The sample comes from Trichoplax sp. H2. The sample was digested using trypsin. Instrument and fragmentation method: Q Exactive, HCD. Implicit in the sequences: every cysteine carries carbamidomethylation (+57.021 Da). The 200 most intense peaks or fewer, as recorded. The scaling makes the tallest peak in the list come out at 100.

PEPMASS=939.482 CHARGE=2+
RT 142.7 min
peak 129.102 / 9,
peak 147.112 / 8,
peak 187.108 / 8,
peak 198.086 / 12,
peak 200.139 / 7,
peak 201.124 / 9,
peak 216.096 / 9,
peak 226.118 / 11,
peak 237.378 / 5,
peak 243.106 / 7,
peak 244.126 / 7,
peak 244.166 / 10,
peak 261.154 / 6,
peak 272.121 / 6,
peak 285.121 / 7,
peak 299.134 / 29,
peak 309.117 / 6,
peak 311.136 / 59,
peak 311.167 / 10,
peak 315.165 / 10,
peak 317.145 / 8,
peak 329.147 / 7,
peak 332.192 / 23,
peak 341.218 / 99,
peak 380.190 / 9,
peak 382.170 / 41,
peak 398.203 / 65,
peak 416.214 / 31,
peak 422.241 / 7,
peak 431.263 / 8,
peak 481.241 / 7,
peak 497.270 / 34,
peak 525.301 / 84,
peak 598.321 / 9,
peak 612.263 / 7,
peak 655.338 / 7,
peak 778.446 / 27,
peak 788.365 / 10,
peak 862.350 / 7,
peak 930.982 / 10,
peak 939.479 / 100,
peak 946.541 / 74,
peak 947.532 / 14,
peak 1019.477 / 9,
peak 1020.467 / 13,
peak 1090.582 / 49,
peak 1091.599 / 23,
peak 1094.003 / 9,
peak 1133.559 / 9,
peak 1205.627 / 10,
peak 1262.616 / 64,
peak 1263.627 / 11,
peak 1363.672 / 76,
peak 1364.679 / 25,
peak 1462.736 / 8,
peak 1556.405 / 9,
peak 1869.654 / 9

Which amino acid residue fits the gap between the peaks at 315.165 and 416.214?
The residue matching the gap of 101.049 is threonine (T), residue mass 101.048.

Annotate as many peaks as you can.
147.11 is y1 +K; 244.17 is y2 +P; 341.22 is y3 +P; 525.30 is y5 +PS; 778.45 is y8 +GPV; 946.54 is y10 +PA; 1090.58 is y12 +GS; 1205.63 is y13 +N(deam); 1262.62 is y14 +G; 1363.67 is y15 +T; 1462.74 is y16 +V; 187.11 is b2 +VS; 244.13 is b3 +G; 315.17 is b4 +A; 416.21 is b5 +T; 788.37 is b9; 129.10 is y1-H2O; 226.12 is b3-H2O; 398.20 is b5-H2O; 497.27 is b6-H2O; 598.32 is b7-H2O; 655.34 is b8-H2O; 930.98 is parent-NH3²⁺; 939.48 is parent²⁺; 198.09 is internal SGA-H2O; 201.12 is internal TV; 216.10 is internal SGA; 317.15 is internal SGAT; 422.24 is internal PAGPV; 1263.63 is y14 M+1; 1364.68 is y15 M+1

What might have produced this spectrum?
VSGATVTGN(deam)GSPAGPVPSPPK (0.99)

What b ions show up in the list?
b2, b3, b4, b5 and b9.

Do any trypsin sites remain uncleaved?
Missed cleavages: none.

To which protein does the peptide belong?
Axonemal dynein light chain p33 (TRIADDRAFT_27491, B3S206, Trichoplax adhaerens), residues 28 to 48.

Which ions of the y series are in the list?
y1, y2, y3, y5, y8, y10, y12, y13, y14, y15 and y16.